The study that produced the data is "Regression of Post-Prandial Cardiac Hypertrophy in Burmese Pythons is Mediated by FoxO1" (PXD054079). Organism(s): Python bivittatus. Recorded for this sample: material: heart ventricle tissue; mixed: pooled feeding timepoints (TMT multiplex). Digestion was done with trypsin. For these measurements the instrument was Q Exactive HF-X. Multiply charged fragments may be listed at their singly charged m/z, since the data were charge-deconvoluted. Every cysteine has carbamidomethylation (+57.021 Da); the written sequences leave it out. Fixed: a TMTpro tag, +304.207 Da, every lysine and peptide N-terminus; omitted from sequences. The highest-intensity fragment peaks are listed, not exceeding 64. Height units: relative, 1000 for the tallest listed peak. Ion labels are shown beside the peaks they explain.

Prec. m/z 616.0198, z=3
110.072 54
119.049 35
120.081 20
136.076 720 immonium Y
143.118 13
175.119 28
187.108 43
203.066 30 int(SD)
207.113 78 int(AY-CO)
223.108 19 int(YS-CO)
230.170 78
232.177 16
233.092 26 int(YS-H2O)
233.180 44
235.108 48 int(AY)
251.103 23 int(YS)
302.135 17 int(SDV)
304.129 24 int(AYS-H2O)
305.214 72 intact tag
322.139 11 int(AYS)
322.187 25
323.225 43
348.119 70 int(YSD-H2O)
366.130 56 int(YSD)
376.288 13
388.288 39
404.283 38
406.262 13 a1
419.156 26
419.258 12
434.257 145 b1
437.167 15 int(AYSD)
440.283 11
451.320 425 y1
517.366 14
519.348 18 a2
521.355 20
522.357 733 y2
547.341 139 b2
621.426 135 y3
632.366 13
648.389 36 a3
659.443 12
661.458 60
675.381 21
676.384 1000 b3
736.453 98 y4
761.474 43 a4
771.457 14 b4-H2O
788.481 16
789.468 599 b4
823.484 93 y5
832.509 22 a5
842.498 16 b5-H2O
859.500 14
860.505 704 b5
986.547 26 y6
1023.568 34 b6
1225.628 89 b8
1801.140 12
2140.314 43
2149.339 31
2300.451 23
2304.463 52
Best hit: EIEIAYSDVAK
Match probability: 0.99
Monoisotopic mass: 1845.0381 Da
Precursor mass error: -0.3 ppm
Matched intensity: 87%
Backbone bonds with an ion: 10 of 10
Protein's organism: Python bivittatus
Order taken from the database: none